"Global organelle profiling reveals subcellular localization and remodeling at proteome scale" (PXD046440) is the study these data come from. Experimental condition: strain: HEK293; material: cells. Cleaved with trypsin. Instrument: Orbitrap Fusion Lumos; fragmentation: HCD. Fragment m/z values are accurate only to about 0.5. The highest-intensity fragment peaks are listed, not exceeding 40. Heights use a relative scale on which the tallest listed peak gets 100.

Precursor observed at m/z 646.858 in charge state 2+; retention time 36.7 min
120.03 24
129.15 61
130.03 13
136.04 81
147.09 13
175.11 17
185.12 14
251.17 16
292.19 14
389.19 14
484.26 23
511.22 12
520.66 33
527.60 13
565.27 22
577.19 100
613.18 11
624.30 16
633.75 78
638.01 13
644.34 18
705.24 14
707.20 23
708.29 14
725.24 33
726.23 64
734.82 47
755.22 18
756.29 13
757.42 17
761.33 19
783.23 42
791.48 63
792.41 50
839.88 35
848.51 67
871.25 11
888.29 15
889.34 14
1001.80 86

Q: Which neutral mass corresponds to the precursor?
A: 1291.701 Da, which is the difference m/z − 1.00728 multiplied by 2.

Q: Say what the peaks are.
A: y1-H2O = 129.15 | y1 = 147.09 | b2 = 292.19 | y3 or b3-H2O = 389.19 | parent-H2O^2 = 638.01 | y6 = 644.34 | y7 = 757.42 | y9 = 1001.80

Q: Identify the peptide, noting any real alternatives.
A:
1. YKDEILAALEK	very high

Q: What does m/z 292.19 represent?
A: At m/z 292.19 the ion is b2, which denotes the first 2 residues (YK), charge 1+.